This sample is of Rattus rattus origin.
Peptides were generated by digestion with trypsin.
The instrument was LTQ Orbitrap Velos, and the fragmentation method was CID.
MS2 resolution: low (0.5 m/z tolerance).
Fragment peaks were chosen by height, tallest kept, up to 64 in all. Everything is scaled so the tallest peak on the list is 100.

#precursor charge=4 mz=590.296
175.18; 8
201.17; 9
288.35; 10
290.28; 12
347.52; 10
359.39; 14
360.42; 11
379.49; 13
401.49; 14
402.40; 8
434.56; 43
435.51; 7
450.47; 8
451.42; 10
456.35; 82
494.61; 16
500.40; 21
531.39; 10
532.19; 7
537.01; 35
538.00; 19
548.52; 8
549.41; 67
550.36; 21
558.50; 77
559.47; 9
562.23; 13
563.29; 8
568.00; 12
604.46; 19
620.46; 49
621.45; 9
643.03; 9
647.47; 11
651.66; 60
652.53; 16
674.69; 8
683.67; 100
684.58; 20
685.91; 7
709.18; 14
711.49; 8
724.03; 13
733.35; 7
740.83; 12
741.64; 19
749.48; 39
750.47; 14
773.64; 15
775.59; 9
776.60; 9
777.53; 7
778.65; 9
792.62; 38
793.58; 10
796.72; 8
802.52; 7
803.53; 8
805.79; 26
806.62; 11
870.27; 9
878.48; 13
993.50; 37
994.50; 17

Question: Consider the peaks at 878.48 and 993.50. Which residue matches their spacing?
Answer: Gap 115.02: aspartate (D), residue mass 115.03.

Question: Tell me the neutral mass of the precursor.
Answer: M = (m/z − 1.00728) × 4 = 2357.155 Da.

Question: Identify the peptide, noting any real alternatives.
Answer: [iTRAQ8plex]-EDAEEDPERAHQM[Oxidation]VLLR (99%)

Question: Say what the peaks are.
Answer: y1 (175.18), y2 (288.35), y3 (401.49), y4 (500.40), y5 (647.47), y6 (775.59), y11^2+ (683.67), y11^3+ (456.35), y13^2+ (805.79), y14^2+ (870.27), b2 (549.41), b3 (620.46), b4 (749.48), b5 (878.48), b6 (993.50), b10^2+ (724.03), b11^2+ (792.62), y13-H2O^2+ (796.72), b2-H2O (531.39), b2 iso1 (550.36), b3 iso1 (621.45), b4 iso1 (750.47), b6 iso1 (994.50)

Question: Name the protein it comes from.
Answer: Nuclear pore complex protein Nup107 (Nup107, P52590, Rattus norvegicus), residues 835 to 851.

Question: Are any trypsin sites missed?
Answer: Yes, 1; the enzyme did not cut after R9.

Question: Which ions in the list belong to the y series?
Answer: y1, y2, y3, y4, y5, y6, y11, y13 and y14.

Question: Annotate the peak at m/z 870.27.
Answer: m/z 870.27 represents y14^2+, namely the last 14 residues (EEDPERAHQMVLLR), charge 2+.